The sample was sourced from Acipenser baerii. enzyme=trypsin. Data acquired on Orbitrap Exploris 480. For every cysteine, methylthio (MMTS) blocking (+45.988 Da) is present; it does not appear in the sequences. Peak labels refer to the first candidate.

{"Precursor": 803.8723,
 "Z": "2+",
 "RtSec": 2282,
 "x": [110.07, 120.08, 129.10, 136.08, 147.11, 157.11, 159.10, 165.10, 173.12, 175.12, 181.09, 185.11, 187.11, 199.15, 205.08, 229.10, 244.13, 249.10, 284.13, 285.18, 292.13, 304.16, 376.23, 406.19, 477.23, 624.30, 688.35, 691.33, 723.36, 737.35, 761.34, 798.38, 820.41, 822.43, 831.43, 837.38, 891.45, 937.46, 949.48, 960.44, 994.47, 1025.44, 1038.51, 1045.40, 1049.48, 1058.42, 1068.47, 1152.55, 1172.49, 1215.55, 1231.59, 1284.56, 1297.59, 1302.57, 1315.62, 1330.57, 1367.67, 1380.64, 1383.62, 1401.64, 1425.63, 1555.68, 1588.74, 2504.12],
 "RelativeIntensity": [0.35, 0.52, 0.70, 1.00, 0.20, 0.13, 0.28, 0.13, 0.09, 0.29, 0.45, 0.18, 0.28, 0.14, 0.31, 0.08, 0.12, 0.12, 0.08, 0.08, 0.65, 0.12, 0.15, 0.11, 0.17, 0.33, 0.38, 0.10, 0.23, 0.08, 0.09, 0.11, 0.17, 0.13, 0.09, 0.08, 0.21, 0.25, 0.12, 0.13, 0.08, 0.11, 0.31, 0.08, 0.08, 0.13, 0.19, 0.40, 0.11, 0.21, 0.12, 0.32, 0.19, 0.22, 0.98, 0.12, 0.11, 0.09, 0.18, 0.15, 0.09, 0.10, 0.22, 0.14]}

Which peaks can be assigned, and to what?
mz,ion
147.11,y1 +K
406.19,y4 +SDG
477.23,y5 +A
624.30,y6 +F
723.36,y7 +V
822.43,y8 +V
937.46,y9 +D
1038.51,y10 +T
1152.55,y11 +N
1315.62,y12 +Y
292.13,b2 +YQ
129.10,y1-H2O
187.11,y2-NH3
1297.59,y12-H2O
199.15,internal VV
120.08,imm(F)
136.08,imm(Y)

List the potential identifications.
1. YQYNTDVVFASDGK - very high

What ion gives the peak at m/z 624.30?
It is y6 at m/z 624.30: the last 6 residues (FASDGK), charge 1+.

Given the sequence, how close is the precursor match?
The error is -0.7 ppm relative to the theoretical m/z of 803.8728.